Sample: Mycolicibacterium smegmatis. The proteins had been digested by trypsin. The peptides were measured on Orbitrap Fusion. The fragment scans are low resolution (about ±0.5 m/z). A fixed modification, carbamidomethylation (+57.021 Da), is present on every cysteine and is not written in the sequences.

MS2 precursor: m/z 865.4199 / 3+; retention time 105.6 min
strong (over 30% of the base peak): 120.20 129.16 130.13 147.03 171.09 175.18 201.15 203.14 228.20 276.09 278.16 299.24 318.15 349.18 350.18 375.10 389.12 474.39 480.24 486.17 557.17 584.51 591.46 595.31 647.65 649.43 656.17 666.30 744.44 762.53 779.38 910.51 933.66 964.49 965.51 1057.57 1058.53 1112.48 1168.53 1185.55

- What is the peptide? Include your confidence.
  KQFGTSISDFQAVQFMLADMAMK
Match probability: 99%

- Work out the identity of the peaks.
  120.20,F immonium
129.16,y1-18 or b2^2
147.03,y1
278.16,y2
349.18,y3
480.24,y4
595.31,y5
649.43,b6
656.17,b12^2
666.30,y6
744.44,b7-18
762.53,b7
779.38,y7
910.51,y8
964.49,b9
965.51,b9 iso1
1057.57,y9
1058.53,y9 iso1
1185.55,y10

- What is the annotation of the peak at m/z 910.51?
  The peak at m/z 910.51 belongs to y8, i.e. the last 8 residues (MLADMAMK), charge 1+.

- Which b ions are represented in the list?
  b6, b7, b9 and b12.

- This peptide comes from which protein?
  Probable acyl-CoA dehydrogenase fadE25 (MSMEG_1821, A0QTF4), residues 278 to 300.

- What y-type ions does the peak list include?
  y1, y2, y3, y4, y5, y6, y7, y8, y9 and y10.